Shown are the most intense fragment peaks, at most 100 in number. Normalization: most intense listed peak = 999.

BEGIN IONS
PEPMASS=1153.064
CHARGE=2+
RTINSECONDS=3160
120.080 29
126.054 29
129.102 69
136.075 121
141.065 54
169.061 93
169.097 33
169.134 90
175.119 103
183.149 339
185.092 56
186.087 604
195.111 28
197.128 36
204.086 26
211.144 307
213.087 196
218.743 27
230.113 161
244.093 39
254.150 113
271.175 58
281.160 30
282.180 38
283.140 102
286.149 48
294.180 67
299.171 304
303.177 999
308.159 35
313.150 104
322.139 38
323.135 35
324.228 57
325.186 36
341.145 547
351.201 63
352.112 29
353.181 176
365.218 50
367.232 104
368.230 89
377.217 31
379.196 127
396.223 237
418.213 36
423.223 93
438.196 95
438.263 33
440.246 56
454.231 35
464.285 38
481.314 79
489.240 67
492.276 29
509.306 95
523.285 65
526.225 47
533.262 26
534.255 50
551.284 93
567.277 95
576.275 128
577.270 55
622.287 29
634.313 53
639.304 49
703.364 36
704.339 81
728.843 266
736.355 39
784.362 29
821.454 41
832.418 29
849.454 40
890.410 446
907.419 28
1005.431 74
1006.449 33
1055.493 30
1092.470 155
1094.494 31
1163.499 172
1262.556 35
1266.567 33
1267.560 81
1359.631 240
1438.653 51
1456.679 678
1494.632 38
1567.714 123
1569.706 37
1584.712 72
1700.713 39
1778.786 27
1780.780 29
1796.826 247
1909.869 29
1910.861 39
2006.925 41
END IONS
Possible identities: {"ANLPLPDQPPVASDWQSADQR": "99%"}
PTMs: none; Calculated monoisotopic mass: 2304.1135 Da; Intensity explained: 78%; Bond coverage: 18 of 20; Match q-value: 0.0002; Neutral mass: 2304.113 Da
Peak assignments: 169.061 (b2-NH3), 169.134 (internal-PV-CO), 175.119 (y1), 183.149 (internal-LP-CO), 185.092 (internal-PD-CO), 186.087 (b2), 195.111 (internal-PP), 197.128 (internal-PV), 211.144 (internal-LP), 213.087 (internal-PD), 244.093 (internal-DQ), 271.175 (a3), 281.160 (b3-H2O), 286.149 (y2-NH3), 294.180 (internal-PPV), 299.171 (b3), 303.177 (y2), 324.228 (internal-LPL), 325.186 (internal-NLP), 341.145 (internal-PDQ), 365.218 (internal-PPVA), 368.230 (a4), 379.196 (b4-NH3), 396.223 (b4), 418.213 (y3), 423.223 (internal-PLPD), 438.196 (internal-PDQP), 454.231 (internal-LPDQ), 481.314 (a5), 489.240 (y4), 492.276 (b5-NH3), 509.306 (b5), 551.284 (internal-PLPDQ), 567.277 (internal-PPVASD), 576.275 (y5), 703.364 (b7-H2O), 704.339 (y6), 728.843 (y13^2), 784.362 (y14-NH3^2), 821.454 (a8), 832.418 (b8-NH3), 849.454 (b8), 890.410 (y7), 1005.431 (y8), 1092.470 (y9), 1163.499 (y10), 1262.556 (y11), 1359.631 (y12), 1438.653 (y13-H2O), 1456.679 (y13), 1567.714 (y14-NH3), 1584.712 (y14), 1778.786 (y16-H2O), 1796.826 (y16), 1909.869 (y17), 1910.861 (y17+i), 2006.925 (y18)

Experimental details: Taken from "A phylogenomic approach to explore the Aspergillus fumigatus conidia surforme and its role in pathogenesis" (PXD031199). Experimental condition: material: conidial surface peptides (trypsin shaving); medium: potato dextrose agar. The sample was digested using trypsin. Spectrometer: Q Exactive HF.